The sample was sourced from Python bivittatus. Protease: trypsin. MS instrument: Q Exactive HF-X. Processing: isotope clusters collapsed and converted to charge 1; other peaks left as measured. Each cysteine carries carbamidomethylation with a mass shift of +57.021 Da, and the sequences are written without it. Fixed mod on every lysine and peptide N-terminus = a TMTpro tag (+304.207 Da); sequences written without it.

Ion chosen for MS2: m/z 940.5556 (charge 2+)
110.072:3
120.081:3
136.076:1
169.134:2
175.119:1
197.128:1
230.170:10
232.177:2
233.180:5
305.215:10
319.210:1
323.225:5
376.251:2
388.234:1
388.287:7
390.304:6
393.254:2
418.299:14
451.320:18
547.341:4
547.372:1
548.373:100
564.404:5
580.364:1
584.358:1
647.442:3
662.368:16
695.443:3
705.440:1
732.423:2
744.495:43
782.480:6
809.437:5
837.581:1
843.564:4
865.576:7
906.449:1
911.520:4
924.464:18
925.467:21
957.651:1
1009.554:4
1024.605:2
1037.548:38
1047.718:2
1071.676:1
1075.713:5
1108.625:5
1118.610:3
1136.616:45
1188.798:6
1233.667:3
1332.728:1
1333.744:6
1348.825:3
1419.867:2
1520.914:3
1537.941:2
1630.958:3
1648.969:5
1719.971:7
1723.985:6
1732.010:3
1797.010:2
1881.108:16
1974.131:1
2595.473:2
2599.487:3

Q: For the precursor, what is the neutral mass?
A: 1879.097 Da, which is the difference m/z − 1.00728 multiplied by 2.

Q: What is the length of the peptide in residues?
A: Number of residues: 11.

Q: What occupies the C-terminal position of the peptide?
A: It is lysine (K).

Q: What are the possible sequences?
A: IEN[Deamidated]FDLVPVPK (99%)

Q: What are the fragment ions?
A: 120.081 (immonium F), 169.134 (int. VP-CO), 197.128 (int. VP), 305.215 (cleaved tag), 390.304 (a1), 418.299 (b1), 451.320 (y1), 547.341 (b2), 548.373 (y2), 647.442 (y3), 662.368 (b3), 744.495 (y4), 809.437 (b4), 843.564 (y5), 906.449 (b5-H2O), 924.464 (b5), 1009.554 (a6), 1037.548 (b6), 1071.676 (y7), 1108.625 (a7), 1118.610 (b7-H2O), 1136.616 (b7), 1233.667 (b8), 1332.728 (b9)

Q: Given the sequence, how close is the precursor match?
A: theoretical_mz=940.5549; error=+0.8 ppm.

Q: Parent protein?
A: Gelsolin (GSN, A0A9F2QAA5), residues 53 to 63.

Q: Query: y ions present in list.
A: y1, y2, y3, y4, y5 and y7.